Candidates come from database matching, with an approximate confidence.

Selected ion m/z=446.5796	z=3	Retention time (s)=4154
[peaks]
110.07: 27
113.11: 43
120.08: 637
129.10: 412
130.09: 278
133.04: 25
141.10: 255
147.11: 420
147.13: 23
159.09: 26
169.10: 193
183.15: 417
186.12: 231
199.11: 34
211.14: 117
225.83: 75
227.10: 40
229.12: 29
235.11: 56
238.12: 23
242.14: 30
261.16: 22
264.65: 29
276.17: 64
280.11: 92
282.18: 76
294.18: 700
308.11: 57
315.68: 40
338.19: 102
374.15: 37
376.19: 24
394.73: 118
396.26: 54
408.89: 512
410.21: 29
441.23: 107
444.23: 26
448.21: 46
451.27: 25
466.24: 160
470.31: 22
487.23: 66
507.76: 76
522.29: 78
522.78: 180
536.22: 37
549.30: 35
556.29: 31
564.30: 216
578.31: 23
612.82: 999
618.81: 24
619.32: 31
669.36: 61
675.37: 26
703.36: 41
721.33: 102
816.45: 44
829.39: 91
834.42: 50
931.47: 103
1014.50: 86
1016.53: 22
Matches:
1) LPIK(cam)C(cam)FLDFK - 90%
PTMs: carbamidomethylation on K4 and carbamidomethylation on C5 | Formula: C64H100N14O15S | Monoisotopic mass: 1336.7213 Da | Precursor error: -3.3 ppm | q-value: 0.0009 | Protein match: SWI/SNF complex subunit SMARCC2 (SMARCC2, Q8TAQ2) | Location: 76-85 | Taxon: Homo sapiens | Neutral mass: 1336.717 Da
Peak annotations: 612.82: y9^2+ | 294.18: y2 | 120.08: immonium F | 408.89: y9^3+ | 147.11: y1 | 183.15: a2 | 129.10: y1-H2O | 130.09: y1-NH3 | 564.30: y8^2+ | 522.78: b8^2+ | 211.14: b2 | 280.11: C(cam)F-CO internal | 829.39: y6 | 1014.50: y7 | 522.29: y4 | 507.76: y7^2+ | 276.17: y2-H2O | 669.36: prec^2+ | 308.11: C(cam)F internal | 396.26: PIK(cam) internal | 816.45: b6 | 703.36: PIK(cam)C(cam)F internal | 536.22: C(cam)FLD internal | 556.29: PIK(cam)C(cam) internal | 229.12: LD internal | 133.04: immonium C(cam) | 376.19: FLD internal | 261.16: FL internal

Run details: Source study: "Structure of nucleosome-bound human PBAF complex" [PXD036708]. The biological material was derived from Homo sapiens. PBAF (expressed in Expi293F cells) mixed 1:1 with acetylated nucleosome plus ADP-BeF3, cross-linked with DSS, acetone precipitated, reduced, alkylated, trypsin digested, C18 desalted; EASY-nLC, Q Exactive DDA, pLink2 analysis. Sample conditions: strain: Expi293F; material: purified recombinant PBAF complex bound to acetylated nucleosome; treatment: DSS cross-linking with ADP-BeF3. Digestion enzyme: trypsin. MS2 spectra: HCD, acquired on Q Exactive.